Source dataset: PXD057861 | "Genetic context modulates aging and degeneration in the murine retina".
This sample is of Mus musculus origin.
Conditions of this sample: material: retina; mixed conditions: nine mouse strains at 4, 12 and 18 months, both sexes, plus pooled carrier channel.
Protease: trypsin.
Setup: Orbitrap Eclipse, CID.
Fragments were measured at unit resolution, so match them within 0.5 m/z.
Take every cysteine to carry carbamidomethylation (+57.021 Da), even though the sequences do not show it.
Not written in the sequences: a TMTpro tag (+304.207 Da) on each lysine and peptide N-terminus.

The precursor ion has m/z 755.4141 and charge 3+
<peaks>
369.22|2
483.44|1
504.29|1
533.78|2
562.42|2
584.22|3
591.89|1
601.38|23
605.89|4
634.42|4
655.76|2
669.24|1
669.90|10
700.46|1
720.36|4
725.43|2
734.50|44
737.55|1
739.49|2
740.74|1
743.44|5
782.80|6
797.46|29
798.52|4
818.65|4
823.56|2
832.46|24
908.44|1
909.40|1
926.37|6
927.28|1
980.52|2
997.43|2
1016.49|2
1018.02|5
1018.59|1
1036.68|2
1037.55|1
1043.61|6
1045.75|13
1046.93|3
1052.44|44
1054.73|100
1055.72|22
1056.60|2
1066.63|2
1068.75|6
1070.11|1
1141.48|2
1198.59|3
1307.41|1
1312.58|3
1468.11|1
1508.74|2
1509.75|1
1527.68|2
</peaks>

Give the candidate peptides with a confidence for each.
KGGGGTGSGAEPVPGASNR - 0.99

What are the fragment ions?
533.78 [b6²⁺], 584.22 [y6-NH3], 601.38 [y6], 605.89 [b8²⁺], 634.42 [b9²⁺], 669.90 [b10²⁺ or y15-H2O²⁺], 734.50 [b11²⁺], 737.55 [b1], 797.46 [y8], 798.52 [y8 M+1], 832.46 [b13²⁺], 926.37 [y9], 927.28 [y9 M+1], 997.43 [y10], 1045.75 [b18²⁺], 1054.73 [y11], 1055.72 [y11 M+1], 1066.63 [b6], 1141.48 [y12], 1198.59 [y13], 1527.68 [y18]

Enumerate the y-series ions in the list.
y6, y8, y9, y10, y11, y12, y13 and y18.

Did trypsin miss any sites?
The chain stayed uncut after K1, which makes 1.

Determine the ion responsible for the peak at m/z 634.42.
The ion at m/z 634.42 is b9²⁺, corresponding to the first 9 residues (KGGGGTGSG), charge 2+.

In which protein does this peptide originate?
Protein unc-119 homolog A (Unc119, Q9Z2R6), residues 5 to 23.